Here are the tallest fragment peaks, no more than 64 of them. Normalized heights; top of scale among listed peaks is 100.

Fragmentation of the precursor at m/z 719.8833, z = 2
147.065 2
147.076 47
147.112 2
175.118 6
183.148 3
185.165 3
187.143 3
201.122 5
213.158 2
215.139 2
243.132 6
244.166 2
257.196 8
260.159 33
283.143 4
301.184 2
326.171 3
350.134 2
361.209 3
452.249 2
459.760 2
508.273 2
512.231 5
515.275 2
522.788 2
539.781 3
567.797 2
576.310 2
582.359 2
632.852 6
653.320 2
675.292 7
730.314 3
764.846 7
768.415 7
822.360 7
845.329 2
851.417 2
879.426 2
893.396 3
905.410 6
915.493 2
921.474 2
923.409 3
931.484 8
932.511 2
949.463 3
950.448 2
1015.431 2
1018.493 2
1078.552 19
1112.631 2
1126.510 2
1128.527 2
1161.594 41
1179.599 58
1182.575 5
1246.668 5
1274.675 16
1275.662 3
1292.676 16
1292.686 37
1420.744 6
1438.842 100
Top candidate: KKPLDGEYFTLQ (secure)
PTMs: none
Monoisotopic mass: 1437.7504 Da
Error: +1.2 ppm
Share of listed intensity explained: 57%
Backbone bonds with an ion: 7 of 11
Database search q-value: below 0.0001
Source protein: Cellular tumor antigen p53 (TP53, P04637)
Residues: 320-331
Observed mass: 1437.752 Da
Termini: one end was not made by the enzyme
Peaks accounted for:
- y1, 147.08
- internal TL-28, 187.14
- internal TL, 215.14
- y2-17, 243.13
- b2, 257.20
- y2, 260.16
- internal PLD, 326.17
- internal GEY, 350.13
- y3, 361.21
- y4, 508.27
- internal PLDGE, 512.23
- b9^2, 539.78
- b5, 582.36
- y5-18, 653.32
- internal PLDGEY, 675.29
- b7, 768.42
- b8, 931.48
- b9, 1078.55
- b10-18, 1161.59
- b10, 1179.60
- b11-18, 1274.68
- b11-17, 1275.66
- b11, 1292.69

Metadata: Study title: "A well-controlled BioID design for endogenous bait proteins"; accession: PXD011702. The sample comes from Homo sapiens. HCT116 cells, doxorubicin 1 µM and biotin 50 µM for 24 h, RIPA lysis, streptavidin bead enrichment of biotinylated proteins, on-bead trypsin digestion, label-free LC-MS/MS on Q Exactive (HCD). Experimental condition: strain: HCT116; material: cells; treatment: doxorubicin and biotin; dose: doxorubicin 1 µM; biotin 50 µM; time: 24 h; medium: McCoy's 5A with dialyzed FBS; extract: streptavidin enrichment of biotinylated proteins. Cleavage enzyme: trypsin. Recorded on Q Exactive. Fragments with a clear isotope pattern were recalculated as singly charged ions.